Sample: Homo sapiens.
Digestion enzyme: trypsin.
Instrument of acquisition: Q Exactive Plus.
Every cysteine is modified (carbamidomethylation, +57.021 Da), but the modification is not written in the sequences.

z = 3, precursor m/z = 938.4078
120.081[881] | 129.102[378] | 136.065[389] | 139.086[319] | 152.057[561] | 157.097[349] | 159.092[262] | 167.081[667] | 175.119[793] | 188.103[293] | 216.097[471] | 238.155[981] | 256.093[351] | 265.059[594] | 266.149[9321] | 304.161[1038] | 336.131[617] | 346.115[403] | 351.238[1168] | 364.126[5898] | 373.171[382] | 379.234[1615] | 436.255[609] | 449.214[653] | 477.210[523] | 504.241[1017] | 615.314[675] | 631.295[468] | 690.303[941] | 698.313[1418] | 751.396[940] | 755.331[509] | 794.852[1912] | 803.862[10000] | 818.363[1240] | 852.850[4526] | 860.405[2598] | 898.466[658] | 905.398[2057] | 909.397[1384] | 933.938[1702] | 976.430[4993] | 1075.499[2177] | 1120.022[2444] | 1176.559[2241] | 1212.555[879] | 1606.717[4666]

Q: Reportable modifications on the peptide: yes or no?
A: Yes (phosphorylation on S1 and phosphorylation on S13).

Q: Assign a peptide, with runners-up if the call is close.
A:
* S[Phospho]PVIGSEVFLPNS[Phospho]NHVASGAGEAEER 0.99

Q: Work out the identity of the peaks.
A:
803.862  y16-H3PO4++
266.149  b3-H3PO4
364.126  b3
976.430  y10
1606.717  y16-H3PO4
852.850  y16++
860.405  y17-H3PO4++
1120.022  y22-H3PO4++
1176.559  y23-H3PO4++
1075.499  y11
905.398  y9
933.938  y18-H3PO4++
379.234  b4-H3PO4
698.313  y14-H3PO4++
909.397  y17++
818.363  y8
304.161  y2
504.241  y4
690.303  y6
751.396  b8-H3PO4
120.081  imm. F
1212.555  y12
175.119  y1
167.081  b2-H3PO4
898.466  b9-H3PO4
449.214  a4
336.131  a3
436.255  b5-H3PO4
265.059  b2
477.210  b4
755.331  y15-H3PO4++
216.097  internal-ASG
346.115  b3-H2O
373.171  internal-GSEV

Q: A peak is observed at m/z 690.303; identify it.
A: You are looking at y6 at m/z 690.303, which corresponds to the last 6 residues (GEAEER), charge 1+.

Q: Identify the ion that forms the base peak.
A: m/z 803.862 is assigned as y16-H3PO4++, that is, the last 16 residues (PNSNHVASGAGEAEER), charge 2+ after loss of phosphoric acid.

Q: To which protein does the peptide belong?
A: Protein PML (PML, P29590), residues 530 to 555.